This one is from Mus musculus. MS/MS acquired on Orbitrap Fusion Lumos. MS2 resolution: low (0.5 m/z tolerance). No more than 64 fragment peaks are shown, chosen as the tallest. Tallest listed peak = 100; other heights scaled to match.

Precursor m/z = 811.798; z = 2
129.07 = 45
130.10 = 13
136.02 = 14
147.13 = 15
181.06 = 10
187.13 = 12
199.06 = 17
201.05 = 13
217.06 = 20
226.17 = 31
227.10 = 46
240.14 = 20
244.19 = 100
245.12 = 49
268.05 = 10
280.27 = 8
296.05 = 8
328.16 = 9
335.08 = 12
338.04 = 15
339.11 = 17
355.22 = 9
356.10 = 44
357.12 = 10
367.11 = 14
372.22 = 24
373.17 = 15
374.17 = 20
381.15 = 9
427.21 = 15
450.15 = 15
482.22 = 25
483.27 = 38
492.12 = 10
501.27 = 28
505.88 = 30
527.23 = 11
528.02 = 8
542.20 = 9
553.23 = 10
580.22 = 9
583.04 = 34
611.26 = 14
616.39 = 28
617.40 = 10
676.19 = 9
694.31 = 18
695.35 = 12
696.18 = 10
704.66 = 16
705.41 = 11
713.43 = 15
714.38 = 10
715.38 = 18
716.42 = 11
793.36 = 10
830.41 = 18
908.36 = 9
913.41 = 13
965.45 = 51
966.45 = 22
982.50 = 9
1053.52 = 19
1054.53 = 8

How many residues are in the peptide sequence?
Length: 13 residues.

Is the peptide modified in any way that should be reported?
Yes: phosphorylation on S5 and phosphorylation on T6.

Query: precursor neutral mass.
1621.581 Da, which is the difference m/z − 1.00728 multiplied by 2.

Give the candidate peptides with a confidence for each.
- EDEAS[Phospho]T[Phospho]DVDEKPK [almost certain, 99%]

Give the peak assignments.
ion	m/z
y1	147.13
y2	244.19
y3	372.22
y4	501.27
y5	616.39
y6	715.38
y7	830.41
b3	374.17
y1-H2O	129.07
y2-H2O	226.17
y3-NH3	355.22
y4-H2O	483.27
y8-H3PO4	913.41
b2-H2O	227.10
b3-H2O	356.10
b4-H2O	427.21
a2	217.06
b3-H2O 13C	357.12
y5 13C	617.40
y6 13C	716.42